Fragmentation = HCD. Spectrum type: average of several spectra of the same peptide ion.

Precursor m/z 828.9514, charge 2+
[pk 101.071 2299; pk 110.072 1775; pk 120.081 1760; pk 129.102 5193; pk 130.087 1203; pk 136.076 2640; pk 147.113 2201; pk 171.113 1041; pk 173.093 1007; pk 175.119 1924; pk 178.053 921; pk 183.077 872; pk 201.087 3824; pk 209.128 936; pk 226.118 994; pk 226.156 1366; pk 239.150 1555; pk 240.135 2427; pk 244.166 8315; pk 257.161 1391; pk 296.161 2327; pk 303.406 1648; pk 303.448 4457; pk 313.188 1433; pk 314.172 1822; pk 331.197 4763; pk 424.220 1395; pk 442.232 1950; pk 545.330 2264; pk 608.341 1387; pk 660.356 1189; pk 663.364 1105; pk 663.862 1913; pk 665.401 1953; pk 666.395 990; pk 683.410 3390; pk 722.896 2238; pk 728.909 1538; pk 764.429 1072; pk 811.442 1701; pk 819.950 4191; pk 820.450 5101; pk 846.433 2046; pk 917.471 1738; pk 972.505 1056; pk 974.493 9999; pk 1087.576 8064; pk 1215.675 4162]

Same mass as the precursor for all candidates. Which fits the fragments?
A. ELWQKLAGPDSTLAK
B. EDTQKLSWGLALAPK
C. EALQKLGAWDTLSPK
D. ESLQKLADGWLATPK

Answer: C
The matched b and y ions number 4 for A, 3 for B, 18 for C and 3 for D.

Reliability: 99%
Annotation: 147.113 (y1+), 244.166 (y2+), 331.197 (y3+), 545.330 (y5+), 660.356 (y6+), 846.433 (y7+), 917.471 (y8+), 974.493 (y9+), 1087.576 (y10+), 1215.675 (y11+), 608.341 (y11++), 728.909 (y13++), 764.429 (y14++), 201.087 (b2+), 314.172 (b3+), 442.232 (b4+), 683.410 (b6+), 663.862 (b12++), 129.102 (y1-H2O+), 130.087 (y1-NH3+), 226.156 (y2-H2O+), 313.188 (y3-H2O+), 663.364 (y12-H2O++), 183.077 (b2-H2O+), 296.161 (b3-H2O+), 424.220 (b4-H2O+), 665.401 (b6-H2O+), 173.093 (a2+), 819.950 (parent-H2O++), 820.450 (parent-NH3++), 171.113 (internal LG), 257.161 (internal QK), 101.071 (Imm-Q), 666.395 (b6-H2O+ M+1)